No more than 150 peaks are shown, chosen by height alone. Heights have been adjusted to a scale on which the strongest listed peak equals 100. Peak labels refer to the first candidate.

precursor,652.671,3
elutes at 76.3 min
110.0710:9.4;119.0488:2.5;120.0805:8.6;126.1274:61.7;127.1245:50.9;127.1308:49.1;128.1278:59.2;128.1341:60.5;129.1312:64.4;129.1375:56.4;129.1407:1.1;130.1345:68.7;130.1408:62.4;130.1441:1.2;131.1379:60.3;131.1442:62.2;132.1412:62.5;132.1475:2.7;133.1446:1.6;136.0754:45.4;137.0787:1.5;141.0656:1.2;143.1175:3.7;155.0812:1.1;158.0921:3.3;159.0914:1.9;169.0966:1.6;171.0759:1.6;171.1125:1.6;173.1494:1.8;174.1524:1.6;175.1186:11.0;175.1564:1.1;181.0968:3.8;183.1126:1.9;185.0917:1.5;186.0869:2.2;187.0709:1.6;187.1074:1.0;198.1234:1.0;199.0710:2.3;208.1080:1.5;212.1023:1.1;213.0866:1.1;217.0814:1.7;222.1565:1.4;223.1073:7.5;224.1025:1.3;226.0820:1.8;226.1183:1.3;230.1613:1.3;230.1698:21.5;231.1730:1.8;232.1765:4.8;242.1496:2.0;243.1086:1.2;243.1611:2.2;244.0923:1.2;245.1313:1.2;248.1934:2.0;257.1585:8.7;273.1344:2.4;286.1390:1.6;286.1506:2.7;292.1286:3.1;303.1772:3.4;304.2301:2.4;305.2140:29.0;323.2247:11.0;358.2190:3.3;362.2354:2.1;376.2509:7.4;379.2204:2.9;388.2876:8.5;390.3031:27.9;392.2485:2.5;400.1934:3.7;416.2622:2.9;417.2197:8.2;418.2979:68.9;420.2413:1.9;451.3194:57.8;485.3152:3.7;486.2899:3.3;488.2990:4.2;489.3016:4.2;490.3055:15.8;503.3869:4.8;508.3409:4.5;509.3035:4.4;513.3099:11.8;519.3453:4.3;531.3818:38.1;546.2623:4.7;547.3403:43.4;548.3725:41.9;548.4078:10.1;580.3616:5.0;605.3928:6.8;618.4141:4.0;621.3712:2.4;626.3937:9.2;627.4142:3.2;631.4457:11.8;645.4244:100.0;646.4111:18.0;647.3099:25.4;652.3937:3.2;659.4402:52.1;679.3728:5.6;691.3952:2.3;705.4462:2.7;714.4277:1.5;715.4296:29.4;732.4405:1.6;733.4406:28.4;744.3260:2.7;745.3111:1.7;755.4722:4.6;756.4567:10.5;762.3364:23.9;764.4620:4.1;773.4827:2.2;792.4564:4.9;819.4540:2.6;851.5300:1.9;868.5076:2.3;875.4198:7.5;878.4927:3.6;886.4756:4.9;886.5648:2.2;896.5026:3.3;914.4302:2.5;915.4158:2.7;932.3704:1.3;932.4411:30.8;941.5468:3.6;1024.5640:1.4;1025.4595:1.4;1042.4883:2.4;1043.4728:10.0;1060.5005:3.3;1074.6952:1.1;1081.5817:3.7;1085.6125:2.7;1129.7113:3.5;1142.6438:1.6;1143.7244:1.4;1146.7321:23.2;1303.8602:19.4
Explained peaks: 175.1186 y1 +R, 303.1772 y2 +Q, 417.2197 y3 +N, 546.2623 y4 +E, 647.3099 y5 +T, 762.3364 y6 +D, 875.4198 y7 +L, 932.4411 y8 +G, 1060.5005 y9 +Q, 418.2979 b1 +(tmtpro)-L, 547.3403 b2 +E, 646.4111 b3 +V, 733.4406 b4 +S, 896.5026 b5 +Y, 1024.5640 b6 +Q, 1081.5817 b7 +G, 158.0921 y1-NH3, 286.1506 y2-NH3, 400.1934 y3-NH3, 744.3260 y6-H2O, 745.3111 y6-NH3, 914.4302 y8-H2O, 915.4158 y8-NH3, 1042.4883 y9-H2O, 1043.4728 y9-NH3, 715.4296 b4-H2O, 878.4927 b5-H2O, 390.3031 a1, 519.3453 a2, 618.4141 a3, 705.4462 a4, 868.5076 a5, 286.1390 int. GLD, 136.0754 Imm-Y, 305.2140 whole tag, 126.1274 reporter, 127.1245 reporter, 127.1308 reporter, 128.1278 reporter, 128.1341 reporter, 129.1312 reporter, 129.1375 reporter, 129.1407 reporter, 130.1345 reporter, 130.1408 reporter, 130.1441 reporter, 131.1379 reporter, 131.1442 reporter, 132.1412 reporter, 132.1475 reporter, 133.1446 reporter, 137.0787 Imm-Y 13C
Top candidate: (tmtpro)-LEVSYQGLDTENQR 99%
Modified residues: a TMTpro tag on the N-terminus
Calculated monoisotopic mass: 1954.9921 Da
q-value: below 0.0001
Source protein: Girdin (Ccdc88a, Q5SNZ0)
Precursor neutral mass: 1954.991 Da
Order not shown by the fragments: none

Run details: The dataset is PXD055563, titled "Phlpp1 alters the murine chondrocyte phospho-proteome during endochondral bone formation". The material is from Mus musculus. The sample: material: chondrocytes; extract: total protein (unenriched); fraction: 09. Protein digestion was performed with trypsin. Instrument of acquisition: Orbitrap Fusion Lumos.